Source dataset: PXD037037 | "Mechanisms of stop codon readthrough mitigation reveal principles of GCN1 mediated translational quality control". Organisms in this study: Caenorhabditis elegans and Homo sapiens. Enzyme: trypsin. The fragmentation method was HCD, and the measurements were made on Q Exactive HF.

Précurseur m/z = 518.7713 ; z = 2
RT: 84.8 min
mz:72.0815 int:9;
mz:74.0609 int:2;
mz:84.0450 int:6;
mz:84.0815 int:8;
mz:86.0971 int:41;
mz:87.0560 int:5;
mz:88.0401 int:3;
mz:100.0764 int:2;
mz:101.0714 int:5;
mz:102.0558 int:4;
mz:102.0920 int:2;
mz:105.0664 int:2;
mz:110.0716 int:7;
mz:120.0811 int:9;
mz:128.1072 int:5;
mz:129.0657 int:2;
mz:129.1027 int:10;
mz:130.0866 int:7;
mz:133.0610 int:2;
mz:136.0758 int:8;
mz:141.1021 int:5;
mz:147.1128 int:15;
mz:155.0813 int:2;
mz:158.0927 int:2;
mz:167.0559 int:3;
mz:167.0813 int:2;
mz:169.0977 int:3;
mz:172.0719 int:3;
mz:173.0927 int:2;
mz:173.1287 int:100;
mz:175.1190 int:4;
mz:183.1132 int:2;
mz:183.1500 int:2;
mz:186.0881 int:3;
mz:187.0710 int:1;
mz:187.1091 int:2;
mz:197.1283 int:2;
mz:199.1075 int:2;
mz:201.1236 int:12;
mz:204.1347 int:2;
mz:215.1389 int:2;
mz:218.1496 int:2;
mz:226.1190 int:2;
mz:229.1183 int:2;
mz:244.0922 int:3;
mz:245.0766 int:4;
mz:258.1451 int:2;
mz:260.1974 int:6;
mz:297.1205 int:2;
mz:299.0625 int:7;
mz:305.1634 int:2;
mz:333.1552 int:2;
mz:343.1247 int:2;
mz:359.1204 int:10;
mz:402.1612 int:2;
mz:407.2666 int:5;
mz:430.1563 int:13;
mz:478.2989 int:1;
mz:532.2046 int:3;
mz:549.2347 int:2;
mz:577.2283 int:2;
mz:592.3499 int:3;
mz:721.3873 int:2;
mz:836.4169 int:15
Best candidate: SIDENAFLK
P(correct): 0.99
Other candidates: none close
Chemical formula: C46H73N11O16 | Error: +4.2 ppm | Bond coverage: 7 of 8 | From protein: CUB_2 domain-containing protein (hpo-6, Q95Y17) | Taxon: Caenorhabditis elegans | Precursor neutral mass: 1035.528 Da | Peptide ends: one end was not made by the enzyme | Stretches of unproven order: S1-I2
Matched peaks: y1 147.1128, y2 260.1974, y3 407.2666, y4 478.2989, y5 592.3499, y6 721.3873, y7 836.4169, b2 201.1236, y1-H2O 129.1027, y1-NH3 130.0866, b2-H2O 183.1132, a2 173.1287, NA-CO internal 158.0927, NA internal 186.0881, ID internal 229.1183, EN internal 244.0922, DE internal 245.0766, NAF internal 333.1552, DEN internal 359.1204, DENA internal 430.1563, immonium E-H2O 84.0450, immonium K-NH3 84.0815, immonium L/I 86.0971, immonium N 87.0560, immonium D 88.0401, immonium E 102.0558, immonium F 120.0811